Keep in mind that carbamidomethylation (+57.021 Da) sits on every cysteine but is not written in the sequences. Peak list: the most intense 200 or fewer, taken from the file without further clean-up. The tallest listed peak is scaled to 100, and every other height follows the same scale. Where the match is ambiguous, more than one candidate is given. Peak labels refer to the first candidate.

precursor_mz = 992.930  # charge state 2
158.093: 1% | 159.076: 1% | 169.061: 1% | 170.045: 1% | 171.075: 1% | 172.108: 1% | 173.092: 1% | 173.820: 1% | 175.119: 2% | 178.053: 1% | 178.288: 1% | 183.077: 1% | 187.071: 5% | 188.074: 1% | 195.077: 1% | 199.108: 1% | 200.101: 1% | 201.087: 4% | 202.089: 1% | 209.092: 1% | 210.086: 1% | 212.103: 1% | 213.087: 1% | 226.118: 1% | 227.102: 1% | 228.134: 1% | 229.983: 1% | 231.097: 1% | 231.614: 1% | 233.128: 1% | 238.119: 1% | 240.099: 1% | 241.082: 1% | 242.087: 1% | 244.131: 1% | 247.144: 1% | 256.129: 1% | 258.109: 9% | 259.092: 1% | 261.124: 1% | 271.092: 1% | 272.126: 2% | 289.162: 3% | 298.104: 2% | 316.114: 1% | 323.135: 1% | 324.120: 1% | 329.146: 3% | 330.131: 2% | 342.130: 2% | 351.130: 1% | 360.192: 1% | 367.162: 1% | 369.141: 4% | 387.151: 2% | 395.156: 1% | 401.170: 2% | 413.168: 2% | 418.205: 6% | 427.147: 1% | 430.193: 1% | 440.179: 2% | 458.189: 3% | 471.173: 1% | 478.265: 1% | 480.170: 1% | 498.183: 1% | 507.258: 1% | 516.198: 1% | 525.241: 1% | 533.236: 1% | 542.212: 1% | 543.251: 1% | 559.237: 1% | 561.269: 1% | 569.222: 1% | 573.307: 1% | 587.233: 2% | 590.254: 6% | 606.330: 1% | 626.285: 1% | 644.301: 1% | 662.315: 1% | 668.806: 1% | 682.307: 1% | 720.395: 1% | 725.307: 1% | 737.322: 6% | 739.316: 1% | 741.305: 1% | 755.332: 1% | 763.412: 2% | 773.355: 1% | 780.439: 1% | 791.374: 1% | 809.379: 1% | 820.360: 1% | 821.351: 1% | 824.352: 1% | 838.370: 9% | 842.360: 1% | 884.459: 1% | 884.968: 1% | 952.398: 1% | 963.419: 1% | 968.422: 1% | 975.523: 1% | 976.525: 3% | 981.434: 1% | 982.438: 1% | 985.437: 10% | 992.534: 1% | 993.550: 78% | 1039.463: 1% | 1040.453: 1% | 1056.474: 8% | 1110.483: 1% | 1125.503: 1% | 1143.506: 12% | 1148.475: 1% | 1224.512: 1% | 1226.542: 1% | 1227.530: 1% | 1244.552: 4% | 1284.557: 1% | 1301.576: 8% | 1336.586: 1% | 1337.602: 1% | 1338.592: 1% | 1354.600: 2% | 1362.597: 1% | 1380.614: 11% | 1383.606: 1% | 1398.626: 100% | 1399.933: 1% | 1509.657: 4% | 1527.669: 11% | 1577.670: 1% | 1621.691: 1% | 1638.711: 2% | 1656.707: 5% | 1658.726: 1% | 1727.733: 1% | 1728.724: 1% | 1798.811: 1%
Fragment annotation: 175.12: y1 +R, 289.16: y2 +N, 418.21: y3 +E, 533.24: y4 +D, 590.25: y5 +G, 737.32: y6 +F, 838.37: y7 +T, 985.44: y8 +F, 1056.47: y9 +A, 1143.51: y10 +S, 1244.55: y11 +T, 1301.58: y12 +G, 1398.63: y13 +P, 1527.67: y14 +E, 1656.71: y15 +E, 187.07: b2 +GE, 258.11: b3 +A, 329.15: b4 +A, 458.19: b5 +E, 587.23: b6 +E, 741.31: b8 +PG, 842.36: b9 +T, 158.09: y1-17, 820.36: y7-18, 1125.50: y10-18, 1226.54: y11-18, 1227.53: y11-17, 1284.56: y12-17, 1380.61: y13-18, 1509.66: y14-18, 755.33: y14-18^2, 1638.71: y15-18, 169.06: b2-18, 240.10: b3-18, 440.18: b5-18, 569.22: b6-18, 159.08: a2, 430.19: a5, 559.24: a6, 173.09: internal EA-28, 183.08: internal EA-18, 199.11: internal EP-28, 201.09: internal EA, 209.09: internal EP-18, 227.10: internal EP, 231.10: internal EE-28, 238.12: internal PGT-18, 241.08: internal EE-18, 256.13: internal PGT, 259.09: internal EE, 272.13: internal EAA, 330.13: internal AEE, 401.17: internal EAAE, 413.17: internal EEPG, 561.27: internal PGTSAF, 188.07: b2 13C, 202.09: internal EA 13C, 242.09: internal EE-18 13C
Peptide: GEAAEEPGTSAFTFGDENR [near certain]
Calculated monoisotopic mass: 1983.8446 Da | Backbone bonds with an ion: 17 of 18 | From protein: Scm polycomb group protein like 2 (Scml2, B1AVB3) | Location: 272-290 | Observed mass: 1983.845 Da

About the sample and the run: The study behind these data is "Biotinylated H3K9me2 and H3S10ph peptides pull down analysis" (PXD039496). Material from Mus musculus was analysed. The protease here was trypsin. Instrument for these spectra: Orbitrap Fusion Lumos. The software merged each recognised isotope cluster into one peak at charge 1.